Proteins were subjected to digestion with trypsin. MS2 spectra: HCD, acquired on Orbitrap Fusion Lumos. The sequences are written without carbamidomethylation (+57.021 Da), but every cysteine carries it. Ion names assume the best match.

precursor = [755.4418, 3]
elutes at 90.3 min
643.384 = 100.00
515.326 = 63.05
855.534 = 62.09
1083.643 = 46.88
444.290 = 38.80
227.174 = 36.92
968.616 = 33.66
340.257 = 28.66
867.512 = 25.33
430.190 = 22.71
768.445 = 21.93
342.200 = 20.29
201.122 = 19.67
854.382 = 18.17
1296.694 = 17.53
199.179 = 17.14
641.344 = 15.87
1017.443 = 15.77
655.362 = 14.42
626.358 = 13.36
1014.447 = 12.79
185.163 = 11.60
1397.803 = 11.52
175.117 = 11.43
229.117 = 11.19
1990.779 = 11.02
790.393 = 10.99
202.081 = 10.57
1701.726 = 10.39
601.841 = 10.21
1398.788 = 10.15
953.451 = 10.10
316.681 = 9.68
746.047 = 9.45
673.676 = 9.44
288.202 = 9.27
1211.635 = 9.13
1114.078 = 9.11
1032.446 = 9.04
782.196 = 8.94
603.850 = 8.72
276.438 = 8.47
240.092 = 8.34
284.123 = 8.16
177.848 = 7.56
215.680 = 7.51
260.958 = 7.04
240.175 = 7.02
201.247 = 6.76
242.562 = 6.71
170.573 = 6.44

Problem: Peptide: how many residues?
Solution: A total of 21 residues.

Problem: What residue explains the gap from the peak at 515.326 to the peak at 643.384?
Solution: The residue matching the gap of 128.058 is glutamine (Q), residue mass 128.059.

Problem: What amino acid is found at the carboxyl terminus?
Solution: Arginine (R).

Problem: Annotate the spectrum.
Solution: 175.117 [y1], 288.202 [y2], 444.290 [y4], 515.326 [y5], 643.384 [y6], 855.534 [y8], 968.616 [y9], 1083.643 [y10], 1397.803 [y13], 227.174 [b2], 340.257 [b3], 768.445 [b7], 867.512 [b8], 1296.694 [b12], 626.358 [y6-NH3], 199.179 [a2], 201.122 [int. LD-CO], 202.081 [int. SN], 229.117 [int. LD], 342.200 [int. ILD], 430.190 [int. SNLD]

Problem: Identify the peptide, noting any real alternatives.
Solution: LLILDEAVSNLDLVLQAGVIR
Assignment confidence: 0.99

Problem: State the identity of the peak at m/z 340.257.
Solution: The ion b3 accounts for m/z 340.257: the first 3 residues (LLI), charge 1+.

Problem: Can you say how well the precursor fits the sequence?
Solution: The error is -5.1 ppm, given a calculated m/z of 755.4457.